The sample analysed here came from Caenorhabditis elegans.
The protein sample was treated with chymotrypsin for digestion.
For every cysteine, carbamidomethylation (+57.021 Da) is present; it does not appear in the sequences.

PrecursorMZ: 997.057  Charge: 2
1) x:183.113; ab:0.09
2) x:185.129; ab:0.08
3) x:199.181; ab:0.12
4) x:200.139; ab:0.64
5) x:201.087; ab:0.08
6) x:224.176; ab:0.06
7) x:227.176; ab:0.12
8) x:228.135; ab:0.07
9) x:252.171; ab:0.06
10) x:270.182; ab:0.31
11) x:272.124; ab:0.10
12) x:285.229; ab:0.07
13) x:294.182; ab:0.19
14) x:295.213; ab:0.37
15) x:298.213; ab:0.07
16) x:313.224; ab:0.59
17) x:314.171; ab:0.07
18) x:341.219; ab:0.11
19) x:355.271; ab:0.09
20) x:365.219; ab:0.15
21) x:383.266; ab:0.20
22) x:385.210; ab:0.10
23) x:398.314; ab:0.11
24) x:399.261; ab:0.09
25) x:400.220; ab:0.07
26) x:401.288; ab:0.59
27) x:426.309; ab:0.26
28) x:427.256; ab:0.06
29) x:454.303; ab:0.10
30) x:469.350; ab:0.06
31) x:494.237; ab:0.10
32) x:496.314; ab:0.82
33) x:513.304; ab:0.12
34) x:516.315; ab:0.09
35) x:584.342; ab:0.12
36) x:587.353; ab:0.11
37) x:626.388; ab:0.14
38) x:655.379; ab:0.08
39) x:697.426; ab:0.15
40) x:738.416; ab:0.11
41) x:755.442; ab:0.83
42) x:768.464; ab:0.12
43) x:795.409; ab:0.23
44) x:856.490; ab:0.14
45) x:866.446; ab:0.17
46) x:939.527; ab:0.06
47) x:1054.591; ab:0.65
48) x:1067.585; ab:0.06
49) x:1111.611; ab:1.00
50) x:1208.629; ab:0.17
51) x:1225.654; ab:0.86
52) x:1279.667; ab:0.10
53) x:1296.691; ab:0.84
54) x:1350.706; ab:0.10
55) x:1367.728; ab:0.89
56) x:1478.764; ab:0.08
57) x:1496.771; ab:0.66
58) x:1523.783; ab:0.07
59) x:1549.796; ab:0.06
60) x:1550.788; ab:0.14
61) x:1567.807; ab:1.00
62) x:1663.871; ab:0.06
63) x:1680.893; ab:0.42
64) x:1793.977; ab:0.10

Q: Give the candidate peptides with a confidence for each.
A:
#1 AKIIAEAANGPTTPAADRIL | confident, 99%

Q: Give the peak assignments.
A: b2-NH3 (183.113) | IA internal (185.129) | b2 (200.139) | AE internal (201.087) | y2-H2O (227.176) | AEA internal (272.124) | a3 (285.229) | b3-H2O (295.213) | IIA internal (298.213) | b3 (313.224) | IAE internal (314.171) | KII internal (355.271) | IAEA internal (385.210) | a4 (398.314) | y3 (401.288) | b4 (426.309) | IIAE internal (427.256) | y4 (516.315) | y5 (587.353) | b6 (626.388) | b7 (697.426) | y7-NH3 (738.416) | y7 (755.442) | b8 (768.464) | y8 (856.490) | b10 (939.527) | y10 (1054.591) | y11 (1111.611) | y12-NH3 (1208.629) | y12 (1225.654) | y13-NH3 (1279.667) | y13 (1296.691) | y14-NH3 (1350.706) | y14 (1367.728) | y15-H2O (1478.764) | y15 (1496.771) | y16-H2O (1549.796) | y16-NH3 (1550.788) | y16 (1567.807) | y17-NH3 (1663.871) | y17 (1680.893) | y18 (1793.977)